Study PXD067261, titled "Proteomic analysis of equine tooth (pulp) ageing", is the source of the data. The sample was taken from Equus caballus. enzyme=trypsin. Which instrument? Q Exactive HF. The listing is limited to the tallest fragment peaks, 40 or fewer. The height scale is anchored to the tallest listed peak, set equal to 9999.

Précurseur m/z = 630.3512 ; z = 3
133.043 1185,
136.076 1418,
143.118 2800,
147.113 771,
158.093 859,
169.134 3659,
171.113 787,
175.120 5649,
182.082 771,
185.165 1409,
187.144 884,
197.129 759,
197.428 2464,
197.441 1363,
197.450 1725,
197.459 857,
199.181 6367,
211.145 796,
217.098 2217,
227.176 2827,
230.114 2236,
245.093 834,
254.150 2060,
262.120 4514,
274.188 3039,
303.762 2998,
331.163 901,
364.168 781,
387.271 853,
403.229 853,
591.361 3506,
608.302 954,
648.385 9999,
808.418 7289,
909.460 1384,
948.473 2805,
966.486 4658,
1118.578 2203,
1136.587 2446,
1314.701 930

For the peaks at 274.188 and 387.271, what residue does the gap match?
The difference is 113.083, which corresponds to leucine or isoleucine (L/I), residue mass 113.084.

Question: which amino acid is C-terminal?
Arginine, i.e. R.

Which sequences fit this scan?
1) LLTQTPVGLGTC(cam)GGFLVR [high]

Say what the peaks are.
ion	m/z
y1+ +R	175.120
y2+ +V	274.188
y3+ +L	387.271
y5+ +GF	591.361
y6+ +G	648.385
y7+ +C(cam)	808.418
y8+ +T	909.460
y9+ +G	966.486
y11+ +GL	1136.587
b2+ +LL	227.176
y1-NH3+	158.093
y9-H2O+	948.473
y11-H2O+	1118.578
y13-H2O+	1314.701
a2+	199.181
GL-CO internal	143.118
PV-CO internal	169.134
GL internal	171.113
PV internal	197.129
TQ internal	230.114
PVG internal	254.150
GGF internal	262.120
TQT internal	331.163
immonium C(cam)	133.043

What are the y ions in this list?
y1, y2, y3, y5, y6, y7, y8, y9 and y11.

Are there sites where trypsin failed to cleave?
It has none.